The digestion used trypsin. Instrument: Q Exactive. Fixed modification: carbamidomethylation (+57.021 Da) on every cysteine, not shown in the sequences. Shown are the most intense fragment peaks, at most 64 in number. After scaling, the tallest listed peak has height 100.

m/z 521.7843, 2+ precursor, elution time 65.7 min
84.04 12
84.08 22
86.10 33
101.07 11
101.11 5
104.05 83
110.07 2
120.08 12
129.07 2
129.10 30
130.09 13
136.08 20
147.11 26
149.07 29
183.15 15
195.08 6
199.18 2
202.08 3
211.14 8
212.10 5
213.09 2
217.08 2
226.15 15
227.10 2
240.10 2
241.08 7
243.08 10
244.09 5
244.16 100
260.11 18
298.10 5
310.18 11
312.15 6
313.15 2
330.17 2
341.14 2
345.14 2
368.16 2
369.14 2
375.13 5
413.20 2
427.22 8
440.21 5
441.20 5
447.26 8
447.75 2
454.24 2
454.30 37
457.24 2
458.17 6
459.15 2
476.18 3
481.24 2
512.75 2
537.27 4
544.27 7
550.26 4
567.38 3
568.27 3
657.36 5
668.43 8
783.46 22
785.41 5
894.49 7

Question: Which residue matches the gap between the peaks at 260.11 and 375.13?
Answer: The separation is 115.02, consistent with aspartate (D) at residue mass 115.03.

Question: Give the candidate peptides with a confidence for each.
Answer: MQDTIPIPK, 0.99

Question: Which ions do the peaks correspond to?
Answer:
* 147.11 = y1
* 244.16 = y2
* 454.30 = y4
* 567.38 = y5
* 668.43 = y6
* 783.46 = y7
* 260.11 = b2
* 375.13 = b3
* 476.18 = b4
* 129.10 = y1-H2O
* 130.09 = y1-NH3
* 226.15 = y2-H2O
* 894.49 = y8-NH3
* 447.26 = y8-H2O^2
* 243.08 = b2-NH3
* 458.17 = b4-H2O
* 459.15 = b4-NH3
* 183.15 = internal IP-CO
* 211.14 = internal IP
* 217.08 = internal DT
* 244.09 = internal QD
* 345.14 = internal QDT
* 427.22 = internal DTIP
* 84.04 = imm. Q-NH3
* 84.08 = imm. K-NH3
* 86.10 = imm. L/I
* 101.07 = imm. Q
* 101.11 = imm. K
* 104.05 = imm. M

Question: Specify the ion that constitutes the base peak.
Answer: Assignment for m/z 244.16: y2, i.e. the last 2 residues (PK), charge 1+.

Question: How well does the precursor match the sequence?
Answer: The error is +1.1 ppm, given a calculated m/z of 521.7837.